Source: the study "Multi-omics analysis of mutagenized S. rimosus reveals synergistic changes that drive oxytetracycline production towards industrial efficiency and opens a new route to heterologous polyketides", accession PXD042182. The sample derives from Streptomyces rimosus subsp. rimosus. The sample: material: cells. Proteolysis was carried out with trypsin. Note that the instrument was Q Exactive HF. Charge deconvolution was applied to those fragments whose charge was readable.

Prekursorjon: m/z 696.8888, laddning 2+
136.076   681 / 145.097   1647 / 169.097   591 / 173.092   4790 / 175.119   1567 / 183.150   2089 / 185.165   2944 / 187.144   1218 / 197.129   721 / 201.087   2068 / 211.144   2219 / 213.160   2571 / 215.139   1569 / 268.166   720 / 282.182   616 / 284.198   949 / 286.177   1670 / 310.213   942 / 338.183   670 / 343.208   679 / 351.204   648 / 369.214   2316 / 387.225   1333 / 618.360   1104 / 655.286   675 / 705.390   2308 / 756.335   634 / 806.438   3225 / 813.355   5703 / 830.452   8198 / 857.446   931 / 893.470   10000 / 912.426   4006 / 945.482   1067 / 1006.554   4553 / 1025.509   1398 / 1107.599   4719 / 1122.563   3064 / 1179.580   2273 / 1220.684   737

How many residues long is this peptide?
Residues: 14.

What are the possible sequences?
1. TALTLSTSSAATLR (confidence 99%)

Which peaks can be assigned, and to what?
* 145.097 = a2
* 173.092 = b2
* 175.119 = y1
* 187.144 = internal-LT-CO
* 197.129 = internal-LT-H2O
* 215.139 = internal-LT
* 268.166 = b3-H2O
* 286.177 = b3
* 369.214 = b4-H2O
* 387.225 = b4
* 618.360 = y6
* 705.390 = y7
* 806.438 = y8
* 893.470 = y9
* 1006.554 = y10
* 1107.599 = y11
* 1220.684 = y12

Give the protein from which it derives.
Probable cytosol aminopeptidase (pepA, A0ABY3Z7W7), residues 2 to 15.